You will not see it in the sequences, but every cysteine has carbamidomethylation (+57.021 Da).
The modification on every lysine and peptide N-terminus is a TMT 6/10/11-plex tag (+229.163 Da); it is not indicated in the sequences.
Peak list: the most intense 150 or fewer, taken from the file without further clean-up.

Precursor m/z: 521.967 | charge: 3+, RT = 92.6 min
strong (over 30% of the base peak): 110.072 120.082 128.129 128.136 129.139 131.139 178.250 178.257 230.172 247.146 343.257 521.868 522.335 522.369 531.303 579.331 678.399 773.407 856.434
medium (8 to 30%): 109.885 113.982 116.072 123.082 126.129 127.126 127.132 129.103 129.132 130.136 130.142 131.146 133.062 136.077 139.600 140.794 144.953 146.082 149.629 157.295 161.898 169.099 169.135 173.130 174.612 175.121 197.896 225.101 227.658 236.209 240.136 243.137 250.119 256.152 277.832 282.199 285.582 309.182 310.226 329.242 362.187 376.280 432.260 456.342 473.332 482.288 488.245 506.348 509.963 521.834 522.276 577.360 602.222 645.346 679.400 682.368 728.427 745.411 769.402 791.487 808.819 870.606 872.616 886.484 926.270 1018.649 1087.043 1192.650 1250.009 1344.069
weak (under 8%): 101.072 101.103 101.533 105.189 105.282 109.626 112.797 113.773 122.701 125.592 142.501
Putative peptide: VSDNQLVFGSLR
Reliability: 99%
Theoretical neutral mass: 1562.8619 Da
Backbone bonds with an ion: 8 of 11
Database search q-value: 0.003
Taxon: Desulfitobacterium hafniense
Order not fixed by the main ion series: S2-D3, G9-L11
Ion assignments: 175.121 y1 +R, 432.260 y4 +GSL, 579.331 y5 +F, 678.399 y6 +V, 791.487 y7 +L, 329.242 b1 +V, 531.303 b3 +SD, 645.346 b4 +N, 773.407 b5 +Q, 886.484 b6 +L, 745.411 a5, 101.072 immonium Q, 120.082 immonium F, 230.172 tag ion, 126.129 reporter ion, 127.126 reporter ion, 127.132 reporter ion, 128.129 reporter ion, 128.136 reporter ion, 129.132 reporter ion, 129.139 reporter ion, 130.136 reporter ion, 130.142 reporter ion, 131.139 reporter ion, 131.146 reporter ion, 679.400 y6 isotope

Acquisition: Organism: Desulfitobacterium hafniense DCB-2. Experimental condition: strain: DCB-2; material: cells; extract: OFF-Gel peptide fraction; fraction: 08. Proteins were proteolysed with trypsin. Fragmentation by HCD; spectra measured on Orbitrap Fusion Lumos.